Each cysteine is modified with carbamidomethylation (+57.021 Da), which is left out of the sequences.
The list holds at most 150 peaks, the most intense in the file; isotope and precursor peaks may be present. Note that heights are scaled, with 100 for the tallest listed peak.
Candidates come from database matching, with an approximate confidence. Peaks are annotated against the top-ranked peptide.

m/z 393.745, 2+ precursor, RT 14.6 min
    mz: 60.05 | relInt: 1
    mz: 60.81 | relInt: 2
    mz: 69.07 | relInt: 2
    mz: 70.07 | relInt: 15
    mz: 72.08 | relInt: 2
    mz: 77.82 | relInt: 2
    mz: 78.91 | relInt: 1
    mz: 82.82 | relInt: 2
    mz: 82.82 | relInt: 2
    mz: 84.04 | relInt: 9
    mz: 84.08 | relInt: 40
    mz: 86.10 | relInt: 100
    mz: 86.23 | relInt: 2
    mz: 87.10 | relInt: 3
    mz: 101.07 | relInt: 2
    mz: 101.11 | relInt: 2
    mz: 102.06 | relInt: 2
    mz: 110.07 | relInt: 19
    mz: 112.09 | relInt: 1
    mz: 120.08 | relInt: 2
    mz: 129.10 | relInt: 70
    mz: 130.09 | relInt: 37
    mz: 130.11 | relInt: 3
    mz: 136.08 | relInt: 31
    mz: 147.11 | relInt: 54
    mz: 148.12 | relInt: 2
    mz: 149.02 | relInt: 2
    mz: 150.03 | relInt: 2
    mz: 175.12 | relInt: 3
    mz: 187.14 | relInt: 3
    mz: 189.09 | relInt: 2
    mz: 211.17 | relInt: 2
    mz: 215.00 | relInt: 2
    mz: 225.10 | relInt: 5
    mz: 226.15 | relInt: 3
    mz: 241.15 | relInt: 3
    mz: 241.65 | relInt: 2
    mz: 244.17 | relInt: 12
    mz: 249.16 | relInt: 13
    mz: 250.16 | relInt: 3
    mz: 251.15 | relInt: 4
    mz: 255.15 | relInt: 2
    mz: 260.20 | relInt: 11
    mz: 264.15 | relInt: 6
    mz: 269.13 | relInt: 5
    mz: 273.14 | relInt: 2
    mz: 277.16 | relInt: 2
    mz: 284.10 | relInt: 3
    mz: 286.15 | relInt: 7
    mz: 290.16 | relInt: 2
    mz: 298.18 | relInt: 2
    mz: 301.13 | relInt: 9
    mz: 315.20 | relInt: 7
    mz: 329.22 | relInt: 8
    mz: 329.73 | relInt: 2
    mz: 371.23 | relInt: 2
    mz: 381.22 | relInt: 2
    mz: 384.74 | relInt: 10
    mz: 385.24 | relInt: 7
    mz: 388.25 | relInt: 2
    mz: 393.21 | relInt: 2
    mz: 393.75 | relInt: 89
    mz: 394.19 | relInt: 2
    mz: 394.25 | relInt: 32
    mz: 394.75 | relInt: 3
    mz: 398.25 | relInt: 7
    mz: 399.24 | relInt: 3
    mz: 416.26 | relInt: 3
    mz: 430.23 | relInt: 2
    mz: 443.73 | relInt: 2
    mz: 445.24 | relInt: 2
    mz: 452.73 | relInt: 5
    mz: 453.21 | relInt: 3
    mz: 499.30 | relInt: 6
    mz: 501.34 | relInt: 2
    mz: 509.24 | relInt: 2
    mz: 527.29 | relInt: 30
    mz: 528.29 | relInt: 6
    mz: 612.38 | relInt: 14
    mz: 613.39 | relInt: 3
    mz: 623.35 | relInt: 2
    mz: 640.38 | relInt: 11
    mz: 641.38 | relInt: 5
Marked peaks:
- 147.11: y(1) +K
- 260.20: y(2) +L
- 388.25: y(4) +GA
- 501.34: y(5) +L
- 329.22: y(6)²⁺ +R
- 286.15: b(2) +ER
- 399.24: b(3) +L
- 527.29: b(5) +GA
- 264.15: b(5)²⁺
- 640.38: b(6) +L
- 129.10: y(1)-H2O
- 130.09: y(1)-NH3
- 269.13: b(2)-NH3
- 381.22: b(3)-H2O
- 255.15: b(5)-H2O²⁺
- 623.35: b(6)-NH3
- 102.06: a(1)
- 371.23: a(3)
- 499.30: a(5)
- 612.38: a(6)
- 384.74: precursor-H2O²⁺
- 393.75: precursor²⁺
- 398.25: int(RLGA)
- 84.04: immonium E-H2O
- 84.08: immonium K-NH3
- 86.10: immonium L/I
- 101.11: immonium K
- 112.09: immonium R-NH3
- 87.10: immonium L/I 13C
- 130.11: y(1)-H2O 13C
- 148.12: y(1) 13C
- 329.73: y(6)²⁺ 13C
- 385.24: precursor-H2O²⁺ 13C
- 394.25: precursor²⁺ 13C
- 394.75: precursor²⁺ 13C2
- 613.39: a(6) 13C
- 641.38: b(6) 13C
Suggested sequence: ERLGALK
Confidence in the match: low, 45%
Also possible: ERIGAIK [low, 45%]
Leucine and isoleucine cannot be told apart here.
Measured neutral mass: 785.475 Da

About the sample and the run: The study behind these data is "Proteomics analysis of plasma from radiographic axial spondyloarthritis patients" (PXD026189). Source species: Homo sapiens. Recorded for this sample: material: depleted plasma; treatment: adalimumab; clinical group: axial spondyloarthritis, non-responder. For digestion, trypsin was used. Spectra from Q Exactive HF.